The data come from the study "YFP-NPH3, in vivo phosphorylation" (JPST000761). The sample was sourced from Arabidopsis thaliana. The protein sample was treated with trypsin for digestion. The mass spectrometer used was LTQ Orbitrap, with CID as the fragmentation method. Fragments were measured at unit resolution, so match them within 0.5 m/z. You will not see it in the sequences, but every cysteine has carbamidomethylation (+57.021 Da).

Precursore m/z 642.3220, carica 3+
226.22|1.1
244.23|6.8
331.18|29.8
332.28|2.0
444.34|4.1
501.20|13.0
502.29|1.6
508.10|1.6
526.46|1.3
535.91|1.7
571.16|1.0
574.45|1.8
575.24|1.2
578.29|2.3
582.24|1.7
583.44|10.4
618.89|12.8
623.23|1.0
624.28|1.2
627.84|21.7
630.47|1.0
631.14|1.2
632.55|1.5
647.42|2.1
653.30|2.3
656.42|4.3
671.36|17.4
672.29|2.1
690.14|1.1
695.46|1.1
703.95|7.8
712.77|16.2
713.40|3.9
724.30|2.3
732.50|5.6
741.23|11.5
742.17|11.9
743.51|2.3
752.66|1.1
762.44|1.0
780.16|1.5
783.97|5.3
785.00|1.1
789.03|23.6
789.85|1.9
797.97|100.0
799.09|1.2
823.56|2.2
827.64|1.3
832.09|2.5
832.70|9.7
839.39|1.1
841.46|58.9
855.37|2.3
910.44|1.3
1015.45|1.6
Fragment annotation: 244.23 [y_2+ +PK], 331.18 [y_3+ +S], 444.34 [y_4+ +I], 501.20 [y_5+ +G], 671.36 [y_7+ +GL], 742.17 [y_8+ +A], 656.42 [b_13++], 712.77 [b_14++ +L], 741.23 [b_15++ +G], 797.97 [b_16++ +I], 841.46 [b_17++ +S], 724.30 [y_8-H2O+], 583.44 [b_11-H2O++], 618.89 [b_12-H2O++], 647.42 [b_13-H2O++], 703.95 [b_14-H2O++], 732.50 [b_15-H2O++], 789.03 [b_16-H2O++], 627.84 [b_12++ or y_13-H2O++], 502.29 [y_5+ isotope], 672.29 [y_7+ isotope]
Potential peptides:
  TNGHQDSVACLAGLGISPK: 0.99
Monoisotopic mass: 1923.9473 Da; Mass error: -1.6 ppm; Explained intensity: 84%; Bond coverage: 7 of 18; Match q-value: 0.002; Observed mass: 1923.944 Da